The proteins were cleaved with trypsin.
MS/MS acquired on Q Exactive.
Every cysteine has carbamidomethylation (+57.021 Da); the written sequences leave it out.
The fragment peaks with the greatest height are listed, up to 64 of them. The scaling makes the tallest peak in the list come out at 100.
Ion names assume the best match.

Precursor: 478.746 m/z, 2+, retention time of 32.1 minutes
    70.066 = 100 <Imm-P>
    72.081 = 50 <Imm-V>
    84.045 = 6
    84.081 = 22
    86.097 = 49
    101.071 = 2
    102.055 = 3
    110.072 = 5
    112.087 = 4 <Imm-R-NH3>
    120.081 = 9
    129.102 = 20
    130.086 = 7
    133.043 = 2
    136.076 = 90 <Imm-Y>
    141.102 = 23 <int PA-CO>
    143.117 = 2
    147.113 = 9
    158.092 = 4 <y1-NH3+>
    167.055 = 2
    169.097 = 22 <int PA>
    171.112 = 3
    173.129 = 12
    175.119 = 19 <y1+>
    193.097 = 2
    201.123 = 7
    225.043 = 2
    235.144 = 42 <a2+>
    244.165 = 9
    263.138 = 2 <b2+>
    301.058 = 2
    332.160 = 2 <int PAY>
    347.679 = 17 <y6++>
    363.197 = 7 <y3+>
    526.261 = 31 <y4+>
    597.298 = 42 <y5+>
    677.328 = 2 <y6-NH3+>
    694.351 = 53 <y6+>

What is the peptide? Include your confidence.
YVPAYSTR
Posterior probability: 0.99
Also possible: none close

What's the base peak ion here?
m/z 70.066 is labelled Imm-P, which refers to the immonium ion of proline.

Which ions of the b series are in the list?
b2.

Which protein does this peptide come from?
Nicastrin (At3g52640/At3g52650, Q8GUM5), residues 590 to 597; number of other genes with the same peptide: 5.